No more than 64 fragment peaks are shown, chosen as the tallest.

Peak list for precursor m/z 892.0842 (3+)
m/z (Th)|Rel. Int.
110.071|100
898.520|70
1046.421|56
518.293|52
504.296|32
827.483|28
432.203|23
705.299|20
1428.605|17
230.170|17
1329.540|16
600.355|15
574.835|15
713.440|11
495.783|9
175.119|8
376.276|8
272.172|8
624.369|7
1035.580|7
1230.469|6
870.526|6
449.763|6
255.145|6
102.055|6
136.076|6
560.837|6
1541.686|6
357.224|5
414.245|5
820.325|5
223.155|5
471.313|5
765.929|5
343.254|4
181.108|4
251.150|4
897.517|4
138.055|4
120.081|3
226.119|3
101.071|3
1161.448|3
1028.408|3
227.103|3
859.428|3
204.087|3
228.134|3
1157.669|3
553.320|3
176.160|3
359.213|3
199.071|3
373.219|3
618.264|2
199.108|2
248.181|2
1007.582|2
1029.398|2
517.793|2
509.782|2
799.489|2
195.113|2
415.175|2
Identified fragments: y(1) +R = 175.12 | y(2) +P = 272.17 | y(3) +C(+57.02) = 432.20 | y(5) +AD = 618.26 | y(6) +S = 705.30 | y(7) +D = 820.33 | y(9) +PE = 1046.42 | y(10) +D = 1161.45 | b(1) +(+229.16)-L = 343.25 | b(2) +Q = 471.31 | b(3) +E = 600.36 | b(4) +L = 713.44 | b(5) +N = 827.48 | b(6) +A = 898.52 | b(7) +H = 1035.58 | b(7)^2 = 518.29 | b(8)^2 +I = 574.84 | b(9)^2 +V = 624.37 | y(2)-NH3 = 255.15 | y(3)-NH3 = 415.18 | y(9)-H2O = 1028.41 | y(9)-NH3 = 1029.40 | y(11)-H3PO4 = 1230.47 | y(12)-H3PO4 = 1329.54 | y(13)-H3PO4 = 1428.61 | y(14)-H3PO4 = 1541.69 | b(7)-NH3^2 = 509.78 | b(12)-H3PO4^2 = 765.93 | a(5) = 799.49 | a(6) = 870.53 | a(7) = 1007.58 | precursor-H3PO4^3 = 859.43 | int(PE-CO) = 199.11 | int(HI-CO) = 223.16 | int(PE) = 227.10 | int(LN) = 228.13 | int(HI) = 251.15 | immonium Q = 101.07 | immonium E = 102.06 | immonium H = 110.07 | whole tag = 230.17
Peptide call: (+229.16)-LQELNAHIVVS(+79.97)DPEDSADC(+57.02)PR (0.99)
Modifications: a TMT 6/10/11-plex tag on the N-terminus, phosphorylation on S11 and carbamidomethylation on C19
Elemental formula: C106[13C]4H178N30[15N]O42PS
Matched intensity: 82%
Taxon: Rattus norvegicus
Measured neutral mass: 2673.231 Da
Residues the ladder does not order: V10-S11, P13-E14, A17-D18

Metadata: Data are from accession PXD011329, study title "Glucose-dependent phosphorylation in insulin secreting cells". The sample derives from Rattus norvegicus. Cleaved with trypsin. Acquisition was done on LTQ Orbitrap Elite.